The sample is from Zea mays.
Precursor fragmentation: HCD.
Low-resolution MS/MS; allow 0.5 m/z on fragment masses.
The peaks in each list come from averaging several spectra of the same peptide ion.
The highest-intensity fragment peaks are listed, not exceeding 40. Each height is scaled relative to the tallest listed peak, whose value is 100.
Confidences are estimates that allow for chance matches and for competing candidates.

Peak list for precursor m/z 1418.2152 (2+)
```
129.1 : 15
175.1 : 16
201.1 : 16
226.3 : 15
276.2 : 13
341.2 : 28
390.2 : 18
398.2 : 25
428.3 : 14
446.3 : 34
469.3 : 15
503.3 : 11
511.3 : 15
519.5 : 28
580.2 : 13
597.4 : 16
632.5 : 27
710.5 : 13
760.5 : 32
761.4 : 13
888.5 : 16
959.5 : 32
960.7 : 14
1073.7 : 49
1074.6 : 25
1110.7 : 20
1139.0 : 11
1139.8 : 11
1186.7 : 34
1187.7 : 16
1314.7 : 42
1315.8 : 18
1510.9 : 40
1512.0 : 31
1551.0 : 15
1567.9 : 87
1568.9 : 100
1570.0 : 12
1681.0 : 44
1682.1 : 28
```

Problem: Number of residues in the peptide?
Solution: Residues: 27.

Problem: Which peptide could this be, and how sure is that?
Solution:
1. SSAEAIGPQDAQLGPVQLNAQQLENTR, probability 99%

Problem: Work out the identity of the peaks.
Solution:
ion	m/z
b2 or y1	175.1
y2	276.2
y3	390.2
b5-H2O	428.3
b5	446.3
y4	519.5
y5	632.5
y6	760.5
y6 13C	761.4
y7	888.5
y8	959.5
y8 13C	960.7
y9	1073.7
y9 13C	1074.6
y20++	1110.7
y21++	1139.0
y10	1186.7
y10 13C	1187.7
y11	1314.7
y11 13C	1315.8
y13	1510.9
y13 13C	1512.0
y14-NH3	1551.0
y14	1567.9
y14 13C	1568.9
y15	1681.0
y15 13C	1682.1